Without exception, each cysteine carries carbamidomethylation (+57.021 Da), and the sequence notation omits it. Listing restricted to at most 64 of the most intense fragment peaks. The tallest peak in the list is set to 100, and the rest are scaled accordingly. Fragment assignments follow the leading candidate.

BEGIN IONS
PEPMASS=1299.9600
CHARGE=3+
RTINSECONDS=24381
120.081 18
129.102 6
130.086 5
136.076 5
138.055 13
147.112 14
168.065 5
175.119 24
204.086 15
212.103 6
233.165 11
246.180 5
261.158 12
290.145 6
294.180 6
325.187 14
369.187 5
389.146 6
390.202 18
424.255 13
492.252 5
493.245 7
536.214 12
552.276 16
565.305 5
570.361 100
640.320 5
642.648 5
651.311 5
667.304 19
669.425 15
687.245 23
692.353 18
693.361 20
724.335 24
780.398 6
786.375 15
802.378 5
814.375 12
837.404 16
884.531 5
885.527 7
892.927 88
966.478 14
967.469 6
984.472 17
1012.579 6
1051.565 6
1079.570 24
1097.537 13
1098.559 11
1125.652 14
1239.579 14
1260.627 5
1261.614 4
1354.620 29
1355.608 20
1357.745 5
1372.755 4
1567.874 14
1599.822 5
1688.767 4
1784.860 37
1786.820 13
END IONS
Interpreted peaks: 147.112 y1 | 246.180 y2 | 570.361 y5 | 669.425 y6 | 884.531 y8 | 1012.579 y9 | 1125.652 y10 | 1357.745 y12 | 1567.874 y14 | 984.472 b8 | 1786.820 b15 | 129.102 y1-H2O | 130.086 y1-NH3 | 212.103 b2-H2O | 369.187 b3-NH3 | 565.305 b5-NH3 | 693.361 b6-H2O | 780.398 b7-H2O | 966.478 b8-H2O | 967.469 b8-NH3 | 1079.570 b9-H2O | 1239.579 b10-H2O | 1354.620 b11-H2O | 1355.608 b11-NH3 | 325.187 internal-QVP | 389.146 internal-LCD | 424.255 internal-VPNI
Proposed sequence: QTRPVQ[+0.9840]SWLCDPDAMEQGETPLTMLQSQVPNIVK - 40%; Q[+0.9840]TRPVQSWLCDPDAMEQGETPLTMLQSQVPNIVK - 35%; QTRPVQSWLCDPDAMEQ[+0.9840]GETPLTMLQSQVPNIVK - 5%
The doubt is over which residue is modified.
From protein: Cullin-associated NEDD8-dissociated protein 1 (CAND1, Q86VP6); Location: 404-437; Organism: Homo sapiens; Observed mass: 3896.858 Da

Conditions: Sample from Homo sapiens. Conditions of this sample: material: ejaculated spermatozoa. Protein cleavage by trypsin. The experiment used HCD for fragmentation.